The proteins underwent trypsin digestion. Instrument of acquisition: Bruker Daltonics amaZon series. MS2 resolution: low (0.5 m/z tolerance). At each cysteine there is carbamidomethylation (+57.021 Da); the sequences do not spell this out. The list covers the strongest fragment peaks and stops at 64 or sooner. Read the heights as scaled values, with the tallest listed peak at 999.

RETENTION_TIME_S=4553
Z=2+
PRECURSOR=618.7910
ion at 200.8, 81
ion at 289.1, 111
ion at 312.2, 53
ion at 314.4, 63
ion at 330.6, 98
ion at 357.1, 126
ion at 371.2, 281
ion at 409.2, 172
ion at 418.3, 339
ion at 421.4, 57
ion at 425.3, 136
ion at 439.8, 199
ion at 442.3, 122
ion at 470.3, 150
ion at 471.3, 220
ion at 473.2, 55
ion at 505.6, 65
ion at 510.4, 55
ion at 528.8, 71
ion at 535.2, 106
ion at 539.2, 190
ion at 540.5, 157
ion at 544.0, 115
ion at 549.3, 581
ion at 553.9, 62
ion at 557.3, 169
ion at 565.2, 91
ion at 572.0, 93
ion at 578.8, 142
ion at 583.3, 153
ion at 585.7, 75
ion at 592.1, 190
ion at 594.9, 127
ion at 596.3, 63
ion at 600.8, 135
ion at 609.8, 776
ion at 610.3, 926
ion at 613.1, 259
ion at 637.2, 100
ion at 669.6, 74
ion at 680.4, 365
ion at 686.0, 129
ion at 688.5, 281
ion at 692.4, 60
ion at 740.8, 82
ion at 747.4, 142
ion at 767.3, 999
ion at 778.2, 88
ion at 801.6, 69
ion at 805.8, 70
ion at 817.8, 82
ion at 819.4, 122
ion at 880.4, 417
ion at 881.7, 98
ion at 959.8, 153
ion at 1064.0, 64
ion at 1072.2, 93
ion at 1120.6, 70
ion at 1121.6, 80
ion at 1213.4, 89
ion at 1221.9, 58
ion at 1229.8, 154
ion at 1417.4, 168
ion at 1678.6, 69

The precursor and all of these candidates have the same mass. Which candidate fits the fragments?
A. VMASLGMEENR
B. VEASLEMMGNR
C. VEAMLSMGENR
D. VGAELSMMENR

D - VGAELSMMENR. b and y ions that find a matching peak: 3 for A, 2 for B, 4 for C and 13 for D.

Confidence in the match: almost certain
Fragment ions: 289.1 y2, 357.1 b4, 418.3 y3, 442.3 a5, 470.3 b5, 539.2 b6-H2O, 549.3 y4, 557.3 b6, 609.8 p-H2O++, 680.4 y5, 688.5 b7, 767.3 y6, 819.4 b8, 880.4 y7, 1120.6 y10-NH3